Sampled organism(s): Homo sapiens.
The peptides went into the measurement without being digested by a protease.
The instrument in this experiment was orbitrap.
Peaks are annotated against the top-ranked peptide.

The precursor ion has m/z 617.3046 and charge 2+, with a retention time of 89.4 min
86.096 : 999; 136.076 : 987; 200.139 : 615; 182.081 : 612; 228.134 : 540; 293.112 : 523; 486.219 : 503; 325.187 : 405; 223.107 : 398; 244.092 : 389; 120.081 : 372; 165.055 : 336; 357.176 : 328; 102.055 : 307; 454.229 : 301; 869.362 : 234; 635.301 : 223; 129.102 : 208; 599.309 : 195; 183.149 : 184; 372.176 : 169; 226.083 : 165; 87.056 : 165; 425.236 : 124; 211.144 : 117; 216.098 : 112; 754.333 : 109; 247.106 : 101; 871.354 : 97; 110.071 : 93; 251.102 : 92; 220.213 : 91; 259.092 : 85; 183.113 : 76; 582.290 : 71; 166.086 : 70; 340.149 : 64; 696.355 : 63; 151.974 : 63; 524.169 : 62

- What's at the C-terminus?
  The residue is tyrosine (Y).

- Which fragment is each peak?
  y_1 (182.081) | y_5 (635.301) | b_2 (228.134) | b_3 (357.176) | b_4 (486.219) | b_5 (599.309) | b_6 (696.355) | y_2-H2O (293.112) | b_3-NH3 (340.149) | a_1 (87.056) | a_2 (200.139) | internal-LP-CO (183.149) | internal-LP (211.144) | internal-NE-CO (216.098) | internal-NE-H2O (226.083) | internal-NE (244.092) | internal-EE (259.092) | internal-PLN (325.187) | internal-LEE (372.176) | internal-PLNE (454.229) | immonium L/I (86.096) | immonium E (102.055) | immonium Y (136.076)

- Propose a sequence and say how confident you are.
  NLEELPLNEY, 99%

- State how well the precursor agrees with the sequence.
  Expected m/z 617.3035; deviation +1.8 ppm.

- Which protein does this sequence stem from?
  Ferroptosis suppressor protein 1 (AIFM2, Q9BRQ8), residues 211 to 220.

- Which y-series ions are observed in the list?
  y1 and y5.